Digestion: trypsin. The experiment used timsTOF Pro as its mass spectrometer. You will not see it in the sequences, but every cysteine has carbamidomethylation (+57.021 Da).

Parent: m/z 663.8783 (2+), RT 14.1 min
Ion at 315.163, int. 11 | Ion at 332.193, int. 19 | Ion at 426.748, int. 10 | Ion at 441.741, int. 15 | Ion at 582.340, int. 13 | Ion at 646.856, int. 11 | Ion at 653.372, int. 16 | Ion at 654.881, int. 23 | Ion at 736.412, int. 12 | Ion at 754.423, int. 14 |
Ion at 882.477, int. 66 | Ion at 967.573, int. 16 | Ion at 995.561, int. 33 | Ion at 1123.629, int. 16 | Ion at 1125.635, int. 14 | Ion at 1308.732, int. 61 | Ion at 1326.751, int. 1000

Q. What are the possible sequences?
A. RPGVATATQLQGK
Posterior probability: 99%
Lower-ranked matches: none

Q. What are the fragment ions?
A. 315.163: y3-17; 332.193: y3; 441.741: b9(2+); 582.340: b6; 653.372: b7; 654.881: prec-18(2+); 736.412: b8-18; 754.423: b8; 882.477: b9; 967.573: a10; 995.561: b10; 1123.629: b11; 1326.751: prec

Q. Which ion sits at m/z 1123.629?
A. At m/z 1123.629: b11, corresponding to the first 11 residues (RPGVATATQLQ), charge 1+.

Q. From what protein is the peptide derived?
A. Bifunctional purine biosynthesis protein PurH (purH, Q57B71), residues 245 to 257.

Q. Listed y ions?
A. y3.

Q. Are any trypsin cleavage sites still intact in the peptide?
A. No missed sites.